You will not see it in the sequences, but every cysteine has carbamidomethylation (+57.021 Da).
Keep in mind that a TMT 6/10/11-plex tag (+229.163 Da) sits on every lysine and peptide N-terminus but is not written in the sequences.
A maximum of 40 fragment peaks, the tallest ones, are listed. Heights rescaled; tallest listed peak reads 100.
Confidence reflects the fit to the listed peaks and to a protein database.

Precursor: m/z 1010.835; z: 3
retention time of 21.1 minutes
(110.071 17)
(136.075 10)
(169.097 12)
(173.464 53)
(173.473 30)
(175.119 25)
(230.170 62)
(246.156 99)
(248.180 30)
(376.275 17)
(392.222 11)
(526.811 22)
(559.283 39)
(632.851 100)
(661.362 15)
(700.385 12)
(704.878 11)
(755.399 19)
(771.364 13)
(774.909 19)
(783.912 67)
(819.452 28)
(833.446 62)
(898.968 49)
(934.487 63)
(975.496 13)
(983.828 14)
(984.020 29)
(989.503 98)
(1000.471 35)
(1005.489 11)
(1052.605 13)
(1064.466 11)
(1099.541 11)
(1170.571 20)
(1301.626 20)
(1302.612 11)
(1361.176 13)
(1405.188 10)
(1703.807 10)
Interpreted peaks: 136.075 = Imm-Y, 175.119 = y1, 230.170 = intact tag, 246.156 = y2, 526.811 = b5 2+, 559.283 = y5, 632.851 = b7 2+, 661.362 = b8 2+, 704.878 = b9 2+, 755.399 = b10 2+, 771.364 = y7-CH4SO, 774.909 = b11-H2O 2+, 783.912 = b11 2+, 833.446 = b12 2+, 898.968 = b13 2+, 934.487 = b14 2+, 984.020 = b15 2+, 989.503 = precursor-CH4SO 3+, 1000.471 = y9-CH4SO, 1052.605 = b5, 1064.466 = y9, 1099.541 = y10-CH4SO, 1170.571 = y11-CH4SO
Candidate: STYKNPDGSTGVMAVTQM[+15.9949]EPTDAR
Reliability: confident
Next best: none in contention
Mods: oxidation on M18
Formula: C121[13C]8H210N32[15N]2O45S2
Matched intensity: 74%
Cleavages seen: 13 of 23
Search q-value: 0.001
Order not shown by the fragments: S1-N5, P6-D7, T16-E19, P20-D22

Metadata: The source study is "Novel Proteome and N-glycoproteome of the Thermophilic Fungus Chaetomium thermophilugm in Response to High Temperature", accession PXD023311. The sample was prepared from Thermochaetoides thermophila. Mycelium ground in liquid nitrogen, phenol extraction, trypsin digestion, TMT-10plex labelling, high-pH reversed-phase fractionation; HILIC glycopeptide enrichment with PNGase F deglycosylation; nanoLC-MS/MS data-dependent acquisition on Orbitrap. Conditions of this sample: strain: CGMCC 3.17990; material: mycelium; medium: CCM medium; time: 3 days growth; temperature: 30, 50 and 55 °C mixed in one TMT set; fraction: 2. The proteins had been digested by trypsin. MS2 spectra: HCD, acquired on Q Exactive Plus.